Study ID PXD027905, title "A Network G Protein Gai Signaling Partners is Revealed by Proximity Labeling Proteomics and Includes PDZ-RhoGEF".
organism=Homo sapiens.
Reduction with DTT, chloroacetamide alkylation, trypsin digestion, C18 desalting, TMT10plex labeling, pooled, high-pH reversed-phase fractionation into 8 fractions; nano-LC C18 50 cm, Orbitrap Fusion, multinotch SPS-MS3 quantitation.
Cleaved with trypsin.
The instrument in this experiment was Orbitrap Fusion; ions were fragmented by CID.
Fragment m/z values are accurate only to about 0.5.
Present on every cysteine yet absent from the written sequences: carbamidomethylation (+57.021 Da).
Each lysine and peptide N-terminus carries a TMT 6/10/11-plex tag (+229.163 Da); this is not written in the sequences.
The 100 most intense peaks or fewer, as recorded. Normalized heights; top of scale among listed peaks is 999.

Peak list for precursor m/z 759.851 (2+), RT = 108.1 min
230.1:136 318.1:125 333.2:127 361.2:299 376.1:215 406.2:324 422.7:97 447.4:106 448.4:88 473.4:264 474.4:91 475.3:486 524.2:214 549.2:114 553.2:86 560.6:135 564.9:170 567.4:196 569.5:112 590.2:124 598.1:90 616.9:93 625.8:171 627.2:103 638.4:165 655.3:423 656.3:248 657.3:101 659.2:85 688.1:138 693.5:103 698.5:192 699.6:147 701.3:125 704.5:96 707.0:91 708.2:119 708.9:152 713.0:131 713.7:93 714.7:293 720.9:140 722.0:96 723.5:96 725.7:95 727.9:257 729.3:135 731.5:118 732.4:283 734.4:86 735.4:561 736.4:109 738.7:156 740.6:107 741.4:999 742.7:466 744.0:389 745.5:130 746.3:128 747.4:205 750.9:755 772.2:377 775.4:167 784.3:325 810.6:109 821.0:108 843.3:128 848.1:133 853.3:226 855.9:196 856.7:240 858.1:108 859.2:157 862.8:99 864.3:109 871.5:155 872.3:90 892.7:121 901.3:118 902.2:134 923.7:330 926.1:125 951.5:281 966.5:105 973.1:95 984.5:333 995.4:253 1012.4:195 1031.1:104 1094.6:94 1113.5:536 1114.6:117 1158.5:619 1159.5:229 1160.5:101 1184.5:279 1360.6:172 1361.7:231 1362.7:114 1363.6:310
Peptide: MYMESLEACR
Match confidence: firm, 99%
Matched intensity: 31% | Bonds covered: 7 of 9 | Protein match: Sp110 nuclear body protein (SP110, Q9HB58) | Location: 47-56
Explained peaks: [(318.1, "y2-NH3"), (333.2, "a1"), (361.2, "b1"), (406.2, "y3"), (524.2, "b2"), (627.2, "a3"), (655.3, "b3"), (735.4, "y6"), (736.4, "y6+i"), (750.9, "precursor-H2O²⁺"), (784.3, "b4"), (853.3, "b5-H2O"), (864.3, "y7"), (966.5, "b6-H2O"), (984.5, "b6"), (995.4, "y8"), (1113.5, "b7"), (1114.6, "b7+i"), (1158.5, "y9"), (1159.5, "y9+i"), (1184.5, "b8")]